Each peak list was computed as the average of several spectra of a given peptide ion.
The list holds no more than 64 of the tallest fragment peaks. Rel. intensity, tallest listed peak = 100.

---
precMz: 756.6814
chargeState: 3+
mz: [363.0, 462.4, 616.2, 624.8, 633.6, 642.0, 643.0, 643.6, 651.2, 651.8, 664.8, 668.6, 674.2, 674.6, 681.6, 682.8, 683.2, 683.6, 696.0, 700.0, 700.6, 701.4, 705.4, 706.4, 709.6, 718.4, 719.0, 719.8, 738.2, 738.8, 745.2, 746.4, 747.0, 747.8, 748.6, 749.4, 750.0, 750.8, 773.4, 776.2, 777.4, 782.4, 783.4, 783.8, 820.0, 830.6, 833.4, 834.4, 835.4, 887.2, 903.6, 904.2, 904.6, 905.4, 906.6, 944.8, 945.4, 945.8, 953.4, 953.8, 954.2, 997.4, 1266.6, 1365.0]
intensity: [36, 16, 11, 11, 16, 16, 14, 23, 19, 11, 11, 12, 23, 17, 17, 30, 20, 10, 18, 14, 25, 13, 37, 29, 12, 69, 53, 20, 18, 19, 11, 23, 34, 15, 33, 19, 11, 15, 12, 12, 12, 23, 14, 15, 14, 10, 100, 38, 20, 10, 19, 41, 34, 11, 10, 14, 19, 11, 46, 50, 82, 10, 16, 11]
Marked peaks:
y3	363.0
y4	462.4
y6	705.4
y7	776.2
y8	833.4
y9	904.6
b12++	633.6
b13++	682.8
b14++	718.4
b15++	747.0
b16++	782.4
b19++	953.8
b20++	997.4
b16-H2O++	773.4
b17-H2O++	830.6
precursor-H2O+++	750.8
y8 13C	834.4
y9 13C	905.4
Likeliest peptide: TTDQANLM[Oxidation]SDTAVAGANEVSEK (good, 90%)
Modifications: oxidation on M8 | Bonds covered: 8 of 21 | Order not fixed by the main ion series: T1-A12, N17-E18, E21-K22

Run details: The biological material was derived from Danio rerio. Fragmentation by CID. Expect fragment mass errors of up to 0.5 m/z.